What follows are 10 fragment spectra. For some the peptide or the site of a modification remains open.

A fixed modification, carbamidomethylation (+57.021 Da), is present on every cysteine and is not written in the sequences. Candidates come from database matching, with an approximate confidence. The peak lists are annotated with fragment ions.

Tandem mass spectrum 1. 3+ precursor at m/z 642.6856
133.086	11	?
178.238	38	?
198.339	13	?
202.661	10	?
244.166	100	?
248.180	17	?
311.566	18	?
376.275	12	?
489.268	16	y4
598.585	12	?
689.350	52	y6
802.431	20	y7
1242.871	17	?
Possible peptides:
- TDIAPLITDALIAEINDK (uncertain, 60%)

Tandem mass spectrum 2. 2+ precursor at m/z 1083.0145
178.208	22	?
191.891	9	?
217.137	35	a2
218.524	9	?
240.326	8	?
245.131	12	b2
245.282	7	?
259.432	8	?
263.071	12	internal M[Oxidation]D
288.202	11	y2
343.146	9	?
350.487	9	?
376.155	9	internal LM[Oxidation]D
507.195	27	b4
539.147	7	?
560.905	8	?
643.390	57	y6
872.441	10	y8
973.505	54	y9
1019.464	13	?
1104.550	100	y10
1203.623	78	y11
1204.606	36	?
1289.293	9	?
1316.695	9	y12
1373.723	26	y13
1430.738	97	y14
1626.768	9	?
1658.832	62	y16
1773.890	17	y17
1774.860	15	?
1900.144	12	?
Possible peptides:
- MLM[Oxidation]DPMGGIVMTNDGNAILR (secure, 98%)

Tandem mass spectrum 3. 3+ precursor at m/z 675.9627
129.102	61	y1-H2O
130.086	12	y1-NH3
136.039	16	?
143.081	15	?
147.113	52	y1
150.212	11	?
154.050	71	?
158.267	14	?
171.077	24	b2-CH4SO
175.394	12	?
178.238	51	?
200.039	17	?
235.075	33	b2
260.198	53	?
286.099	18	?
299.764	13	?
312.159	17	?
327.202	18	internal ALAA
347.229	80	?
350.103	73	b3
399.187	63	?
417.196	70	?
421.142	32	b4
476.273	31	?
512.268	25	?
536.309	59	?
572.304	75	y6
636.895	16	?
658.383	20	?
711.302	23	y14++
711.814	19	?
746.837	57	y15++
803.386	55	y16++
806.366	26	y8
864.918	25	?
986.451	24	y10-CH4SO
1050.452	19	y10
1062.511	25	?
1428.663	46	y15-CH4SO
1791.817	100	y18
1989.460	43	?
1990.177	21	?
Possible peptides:
- SM[Oxidation]DALAAGDKDESM[Oxidation]PADAAK (probable, 90%)

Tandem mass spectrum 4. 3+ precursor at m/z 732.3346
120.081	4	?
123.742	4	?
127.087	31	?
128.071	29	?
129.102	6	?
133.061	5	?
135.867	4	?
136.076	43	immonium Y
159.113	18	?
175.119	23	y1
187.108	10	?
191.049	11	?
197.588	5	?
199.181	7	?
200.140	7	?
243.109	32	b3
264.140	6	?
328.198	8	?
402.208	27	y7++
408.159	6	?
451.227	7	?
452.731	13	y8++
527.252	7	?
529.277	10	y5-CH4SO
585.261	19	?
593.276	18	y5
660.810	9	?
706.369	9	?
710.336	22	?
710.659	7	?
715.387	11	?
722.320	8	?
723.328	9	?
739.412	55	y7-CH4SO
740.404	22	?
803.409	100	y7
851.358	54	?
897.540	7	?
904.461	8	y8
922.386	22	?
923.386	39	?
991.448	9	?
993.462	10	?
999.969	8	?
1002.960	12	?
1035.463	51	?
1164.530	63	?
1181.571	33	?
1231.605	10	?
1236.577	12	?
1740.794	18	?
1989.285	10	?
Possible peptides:
- GANIEEVNDEGYTPLM[Oxidation]EAAR (probable, 90%)

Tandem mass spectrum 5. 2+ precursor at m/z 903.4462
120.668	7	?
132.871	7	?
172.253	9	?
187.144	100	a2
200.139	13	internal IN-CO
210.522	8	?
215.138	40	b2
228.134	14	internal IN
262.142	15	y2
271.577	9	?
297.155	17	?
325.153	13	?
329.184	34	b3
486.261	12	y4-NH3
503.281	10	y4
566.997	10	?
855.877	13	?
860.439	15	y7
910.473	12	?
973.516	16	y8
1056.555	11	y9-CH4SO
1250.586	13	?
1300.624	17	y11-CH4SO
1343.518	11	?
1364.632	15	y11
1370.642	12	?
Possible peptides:
- TINLDEM[Oxidation]LDELQLDK (secure, 99%)

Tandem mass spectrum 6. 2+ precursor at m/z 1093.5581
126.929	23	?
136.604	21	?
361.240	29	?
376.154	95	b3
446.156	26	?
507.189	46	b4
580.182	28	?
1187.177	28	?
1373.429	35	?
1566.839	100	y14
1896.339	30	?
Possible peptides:
- LM[Oxidation]DMIPQEDVNVVSEPLIK (uncertain, 55%)

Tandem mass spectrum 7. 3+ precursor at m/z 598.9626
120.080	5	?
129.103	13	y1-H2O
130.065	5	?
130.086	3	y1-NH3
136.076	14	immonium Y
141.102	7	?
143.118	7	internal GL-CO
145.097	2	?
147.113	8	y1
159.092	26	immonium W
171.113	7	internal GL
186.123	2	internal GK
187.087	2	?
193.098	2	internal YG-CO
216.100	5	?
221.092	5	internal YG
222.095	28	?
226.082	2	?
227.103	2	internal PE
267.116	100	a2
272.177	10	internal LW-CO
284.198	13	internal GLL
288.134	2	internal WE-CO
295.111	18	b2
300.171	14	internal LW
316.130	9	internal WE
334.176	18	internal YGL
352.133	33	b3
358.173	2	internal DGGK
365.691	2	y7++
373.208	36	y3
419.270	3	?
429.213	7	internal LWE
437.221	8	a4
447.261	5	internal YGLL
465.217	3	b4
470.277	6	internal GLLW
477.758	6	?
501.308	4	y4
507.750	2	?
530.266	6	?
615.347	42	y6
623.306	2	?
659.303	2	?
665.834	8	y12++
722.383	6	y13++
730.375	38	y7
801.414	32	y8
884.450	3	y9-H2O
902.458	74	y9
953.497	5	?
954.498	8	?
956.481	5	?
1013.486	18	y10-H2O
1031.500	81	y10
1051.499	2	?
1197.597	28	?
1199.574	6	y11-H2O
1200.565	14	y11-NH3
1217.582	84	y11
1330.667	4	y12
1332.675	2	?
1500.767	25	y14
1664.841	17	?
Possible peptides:
- MYGLLWETADGGKPEK (secure, 99%)

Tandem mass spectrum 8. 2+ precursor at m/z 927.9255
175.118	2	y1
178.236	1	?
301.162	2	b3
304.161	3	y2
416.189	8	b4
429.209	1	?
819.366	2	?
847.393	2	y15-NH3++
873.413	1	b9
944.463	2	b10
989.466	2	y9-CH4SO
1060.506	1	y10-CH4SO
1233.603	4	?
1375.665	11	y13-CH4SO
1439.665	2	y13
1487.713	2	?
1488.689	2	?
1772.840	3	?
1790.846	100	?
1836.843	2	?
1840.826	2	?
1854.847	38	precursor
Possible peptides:
- GSRDPFAAAAPM[Oxidation]YAEER (probable, 90%)

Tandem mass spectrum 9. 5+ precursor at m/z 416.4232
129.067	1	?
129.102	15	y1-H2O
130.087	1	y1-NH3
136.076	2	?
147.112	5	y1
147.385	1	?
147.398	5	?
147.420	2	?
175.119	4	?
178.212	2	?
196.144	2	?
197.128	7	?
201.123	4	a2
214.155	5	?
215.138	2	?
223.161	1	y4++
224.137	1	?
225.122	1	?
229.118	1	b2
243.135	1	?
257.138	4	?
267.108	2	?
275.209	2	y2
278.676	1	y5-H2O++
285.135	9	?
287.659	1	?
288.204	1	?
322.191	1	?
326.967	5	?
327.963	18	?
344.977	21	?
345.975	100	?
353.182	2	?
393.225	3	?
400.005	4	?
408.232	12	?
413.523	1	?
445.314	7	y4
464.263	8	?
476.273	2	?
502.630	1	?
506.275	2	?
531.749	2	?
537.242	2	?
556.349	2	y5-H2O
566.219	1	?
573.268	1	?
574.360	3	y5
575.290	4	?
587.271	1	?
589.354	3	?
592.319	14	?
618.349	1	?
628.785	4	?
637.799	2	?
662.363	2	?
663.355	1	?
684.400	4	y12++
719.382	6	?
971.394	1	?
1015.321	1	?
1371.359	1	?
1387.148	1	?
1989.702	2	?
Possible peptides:
- VETDEHPRPQTTIEGLKK (probable, 90%)

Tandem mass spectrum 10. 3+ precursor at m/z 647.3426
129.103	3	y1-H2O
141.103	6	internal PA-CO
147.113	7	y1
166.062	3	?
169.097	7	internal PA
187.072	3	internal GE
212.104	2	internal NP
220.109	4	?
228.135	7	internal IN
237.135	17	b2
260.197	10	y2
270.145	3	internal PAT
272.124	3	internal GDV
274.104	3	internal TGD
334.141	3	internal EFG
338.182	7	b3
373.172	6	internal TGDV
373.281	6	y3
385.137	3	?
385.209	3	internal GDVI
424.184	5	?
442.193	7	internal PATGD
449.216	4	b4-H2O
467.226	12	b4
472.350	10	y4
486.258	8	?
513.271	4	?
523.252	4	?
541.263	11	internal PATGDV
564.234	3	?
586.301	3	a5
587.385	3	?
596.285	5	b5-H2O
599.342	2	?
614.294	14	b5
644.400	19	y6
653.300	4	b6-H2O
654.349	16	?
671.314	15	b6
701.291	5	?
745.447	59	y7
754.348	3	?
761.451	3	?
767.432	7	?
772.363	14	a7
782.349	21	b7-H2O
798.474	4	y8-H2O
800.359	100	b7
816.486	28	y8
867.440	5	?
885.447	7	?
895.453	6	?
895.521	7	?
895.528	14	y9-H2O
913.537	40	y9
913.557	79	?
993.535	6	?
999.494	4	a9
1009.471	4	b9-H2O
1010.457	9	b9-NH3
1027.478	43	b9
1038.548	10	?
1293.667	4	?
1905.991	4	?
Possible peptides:
- VHTEFGEINPATGDVIIK (secure, 99%)

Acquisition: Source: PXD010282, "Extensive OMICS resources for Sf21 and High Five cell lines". The study's record names Spodoptera frugiperda and Trichoplusia ni. Proteins were cut into peptides with trypsin. Fragments with a clear isotope pattern were recalculated as singly charged ions.